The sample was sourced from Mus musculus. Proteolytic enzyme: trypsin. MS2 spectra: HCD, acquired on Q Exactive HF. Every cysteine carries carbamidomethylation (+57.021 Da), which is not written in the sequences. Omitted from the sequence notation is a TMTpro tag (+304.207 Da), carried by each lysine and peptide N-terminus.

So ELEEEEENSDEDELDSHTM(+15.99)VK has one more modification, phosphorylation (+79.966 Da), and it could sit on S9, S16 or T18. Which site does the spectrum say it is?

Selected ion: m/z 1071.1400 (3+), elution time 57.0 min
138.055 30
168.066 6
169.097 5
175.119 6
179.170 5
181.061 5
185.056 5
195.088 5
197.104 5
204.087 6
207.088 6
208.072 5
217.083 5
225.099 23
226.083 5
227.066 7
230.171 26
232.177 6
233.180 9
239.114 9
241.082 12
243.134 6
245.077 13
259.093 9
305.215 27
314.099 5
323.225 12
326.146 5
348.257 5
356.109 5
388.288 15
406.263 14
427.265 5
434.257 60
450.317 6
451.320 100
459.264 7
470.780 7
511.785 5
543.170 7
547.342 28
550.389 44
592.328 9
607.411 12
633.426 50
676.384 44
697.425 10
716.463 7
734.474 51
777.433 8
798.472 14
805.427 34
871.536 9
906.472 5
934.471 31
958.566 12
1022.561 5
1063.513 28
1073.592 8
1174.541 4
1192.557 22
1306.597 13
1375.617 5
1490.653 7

S9 bears the modification, and the peptide is ELEEEEENS(+79.97)DEDELDSHTM(+15.99)VK. Fits S9, not S16: y6^2+ at 511.785 and y6 at 1022.561. Modification at S9 explains y6^2+ at 511.785, y4 at 798.472 and y6 at 1022.561; modification at T18 does not.

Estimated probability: 98%
Assigned peaks: 197.104: internal SH-CO | 207.088: internal SH-H2O | 217.083: internal DE-CO | 225.099: internal SH | 227.066: internal DE-H2O | 239.114: internal HT | 241.082: internal EE-H2O | 243.134: internal LE | 245.077: internal DE | 259.093: internal EE | 305.215: tag ion | 326.146: internal SHT | 406.263: a1 | 434.257: b1 | 451.320: y1 | 459.264: y5-H2O^2+ | 511.785: y6^2+ | 547.342: b2 | 550.389: y2 | 633.426: y3-CH4SO | 676.384: b3 | 697.425: y3 | 734.474: y4-CH4SO | 777.433: a4 | 798.472: y4 | 805.427: b4 | 871.536: y5-CH4SO | 906.472: a5 | 934.471: b5 | 958.566: y6-CH4SO | 1022.561: y6 | 1063.513: b6 | 1073.592: y7-CH4SO | 1174.541: b7-H2O | 1192.557: b7 | 1306.597: b8 | 1375.617: b9-H3PO4 | 1490.653: b10-H3PO4